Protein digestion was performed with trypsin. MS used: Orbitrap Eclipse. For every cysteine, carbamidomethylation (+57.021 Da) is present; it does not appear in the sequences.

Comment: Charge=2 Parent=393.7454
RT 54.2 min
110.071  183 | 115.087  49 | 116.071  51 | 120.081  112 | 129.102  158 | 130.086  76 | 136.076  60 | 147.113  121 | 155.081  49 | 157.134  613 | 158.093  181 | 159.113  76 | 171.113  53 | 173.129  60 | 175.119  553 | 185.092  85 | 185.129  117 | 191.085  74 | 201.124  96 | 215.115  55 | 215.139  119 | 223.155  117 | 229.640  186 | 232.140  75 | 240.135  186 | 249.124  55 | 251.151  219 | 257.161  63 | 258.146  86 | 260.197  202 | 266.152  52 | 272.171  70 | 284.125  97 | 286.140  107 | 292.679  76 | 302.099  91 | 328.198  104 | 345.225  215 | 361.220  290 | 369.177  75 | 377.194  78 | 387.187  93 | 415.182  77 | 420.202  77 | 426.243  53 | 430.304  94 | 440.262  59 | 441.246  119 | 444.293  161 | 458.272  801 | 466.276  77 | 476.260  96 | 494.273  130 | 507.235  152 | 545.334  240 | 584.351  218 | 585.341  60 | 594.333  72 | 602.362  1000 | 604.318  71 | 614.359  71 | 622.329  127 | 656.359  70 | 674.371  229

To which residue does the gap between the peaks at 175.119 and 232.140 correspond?
The peaks are 57.021 apart, matching glycine (G) with residue mass 57.021.

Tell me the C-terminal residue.
Arginine [R].

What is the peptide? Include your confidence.
1. ALGTVLGR, probability 0.99

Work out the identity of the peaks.
- 602.36: y6+
- 157.13: a2+
- 175.12: y1+
- 584.35: y6-H2O+
- 345.23: y3+
- 240.14: internal GTV-H2O
- 158.09: y1-NH3+
- 444.29: y4+
- 185.13: b2+
- 328.20: y3-NH3+
- 258.15: internal GTV
- 292.68: y6-H2O++
- 232.14: y2+
- 585.34: y6-NH3+
- 215.12: y2-NH3+
Probable second peptide in the scan: HLGSVAGVPSVR (3+), giving b2+ 251.15, y3+ 361.22, y4+ 458.27, b5+ 494.27, y6+ 614.36, b7+ 622.33